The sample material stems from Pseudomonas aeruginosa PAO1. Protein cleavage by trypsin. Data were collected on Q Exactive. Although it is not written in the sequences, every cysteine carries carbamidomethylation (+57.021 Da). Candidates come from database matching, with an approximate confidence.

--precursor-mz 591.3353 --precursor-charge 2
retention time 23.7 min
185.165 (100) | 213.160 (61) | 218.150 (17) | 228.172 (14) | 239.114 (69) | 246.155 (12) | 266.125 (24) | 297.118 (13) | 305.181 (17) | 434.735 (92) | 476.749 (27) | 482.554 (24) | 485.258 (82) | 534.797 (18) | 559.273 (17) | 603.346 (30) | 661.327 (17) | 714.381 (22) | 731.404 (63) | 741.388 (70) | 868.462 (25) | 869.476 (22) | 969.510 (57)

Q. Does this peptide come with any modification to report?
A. No, nothing to report.

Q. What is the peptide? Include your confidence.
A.
1) IVTHQGQLSAK (prob. 99%)

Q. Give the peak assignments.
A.
ion	m/z
a2	185.165
b2	213.160
y2	218.150
int(TH)	239.114
int(HQ)	266.125
y3	305.181
y8^2+	434.735
y9-NH3^2+	476.749
y9^2+	485.258
y10^2+	534.797
y6	603.346
y7-NH3	714.381
y7	731.404
y8	868.462
y9	969.510

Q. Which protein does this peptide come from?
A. Integration host factor subunit beta (ihfB, Q51473), residues 10 to 20.